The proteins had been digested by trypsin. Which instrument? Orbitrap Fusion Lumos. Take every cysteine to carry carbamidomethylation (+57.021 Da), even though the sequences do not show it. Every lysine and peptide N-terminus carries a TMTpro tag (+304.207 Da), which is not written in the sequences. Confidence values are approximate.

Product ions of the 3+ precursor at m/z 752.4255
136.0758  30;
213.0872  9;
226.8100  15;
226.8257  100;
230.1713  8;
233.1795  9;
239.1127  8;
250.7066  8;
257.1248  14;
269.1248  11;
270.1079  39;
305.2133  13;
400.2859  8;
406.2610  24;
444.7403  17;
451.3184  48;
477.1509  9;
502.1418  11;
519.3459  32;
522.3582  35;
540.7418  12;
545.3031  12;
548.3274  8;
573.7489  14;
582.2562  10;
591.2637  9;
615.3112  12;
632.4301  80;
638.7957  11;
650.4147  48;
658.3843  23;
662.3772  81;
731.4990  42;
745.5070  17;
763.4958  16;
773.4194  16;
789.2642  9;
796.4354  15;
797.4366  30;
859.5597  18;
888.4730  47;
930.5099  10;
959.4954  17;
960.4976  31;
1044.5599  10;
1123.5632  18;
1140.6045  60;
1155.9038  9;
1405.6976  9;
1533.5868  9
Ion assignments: 269.1248 (internal PNG) | 305.2133 (cleaved tag) | 406.2610 (b(1)) | 519.3459 (b(2)) | 545.3031 (y(5)) | 632.4301 (b(3)) | 658.3843 (y(6)) | 731.4990 (b(4)) | 773.4194 (y(7)) | 859.5597 (b(5)) | 1123.5632 (y(11)-NH3) | 1140.6045 (y(11))
Assignment: TLLVQQQPNGVDLEGLAR [99%]
PTMs: only the fixed ones
Formula: C92[13C]7H168N26[15N]2O31
Precursor error: -2.6 ppm
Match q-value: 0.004
Neutral mass: 2254.255 Da